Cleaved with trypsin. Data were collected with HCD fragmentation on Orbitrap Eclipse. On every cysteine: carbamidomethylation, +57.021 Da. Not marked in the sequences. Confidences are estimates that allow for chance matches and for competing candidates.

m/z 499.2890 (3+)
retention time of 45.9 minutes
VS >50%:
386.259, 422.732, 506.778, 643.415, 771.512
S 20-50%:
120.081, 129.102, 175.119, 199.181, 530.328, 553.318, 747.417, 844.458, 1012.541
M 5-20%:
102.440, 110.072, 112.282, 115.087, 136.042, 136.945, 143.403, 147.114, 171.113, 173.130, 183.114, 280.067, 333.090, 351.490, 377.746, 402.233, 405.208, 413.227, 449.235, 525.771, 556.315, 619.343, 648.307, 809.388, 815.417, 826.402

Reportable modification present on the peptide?
No modifications to list.

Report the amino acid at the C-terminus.
That is arginine (R).

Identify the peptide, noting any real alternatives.
VAITVPAPQLGHHR
Probability: 0.99
Also possible: nothing close

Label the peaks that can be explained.
422.732: y7++
506.778: y9++
844.458: y7
1012.541: y9
175.119: y1
619.343: y5
449.235: y3
556.315: y10++
110.072: H immonium
171.113: b2

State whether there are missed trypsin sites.
No site was missed.

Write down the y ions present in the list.
y1, y3, y5, y7, y9 and y10.